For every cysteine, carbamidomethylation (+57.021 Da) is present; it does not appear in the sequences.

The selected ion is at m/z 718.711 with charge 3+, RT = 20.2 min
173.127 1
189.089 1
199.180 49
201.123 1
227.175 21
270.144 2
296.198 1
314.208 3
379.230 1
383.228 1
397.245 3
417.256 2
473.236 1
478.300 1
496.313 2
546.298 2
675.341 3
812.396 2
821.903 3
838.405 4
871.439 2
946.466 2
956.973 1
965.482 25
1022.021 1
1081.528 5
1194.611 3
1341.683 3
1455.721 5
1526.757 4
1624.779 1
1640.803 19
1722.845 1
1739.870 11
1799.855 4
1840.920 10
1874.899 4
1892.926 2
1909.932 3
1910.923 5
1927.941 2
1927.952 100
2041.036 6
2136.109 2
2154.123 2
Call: LISTVNANFIDKYEENRK (very strong, 99%)
Modifications: none | Formula: C95H152N26O31 | Intensity explained: 83% | Backbone bonds with an ion: 14 of 17 | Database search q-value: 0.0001 | Neutral mass: 2153.111 Da | Stretches of unproven order: D11-K12, N16-K18
Peak identities: 173.13 internal-IS-CO, 189.09 internal-ST, 199.18 a2, 201.12 internal-IS, 227.18 b2, 296.20 b3-H2O, 314.21 b3, 397.25 b4-H2O, 417.26 y3, 496.31 b5-H2O, 546.30 y4, 675.34 y5, 812.40 y13-NH3++, 838.41 y6, 1081.53 y8, 1194.61 y9, 1341.68 y10, 1455.72 y11, 1526.76 y12, 1640.80 y13, 1722.85 y14-NH3, 1739.87 y14, 1840.92 y15, 1909.93 y16-H2O, 1910.92 y16-NH3, 1927.95 y16, 2041.04 y17, 2154.12 precursor

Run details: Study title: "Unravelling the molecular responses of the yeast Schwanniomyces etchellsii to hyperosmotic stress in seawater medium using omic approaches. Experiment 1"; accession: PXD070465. The sample: organism: Schwanniomyces etchellsii; strain: CECT 11406; material: yeast cells. Enzyme used for proteolysis: trypsin. Acquired on TripleTOF 6600+.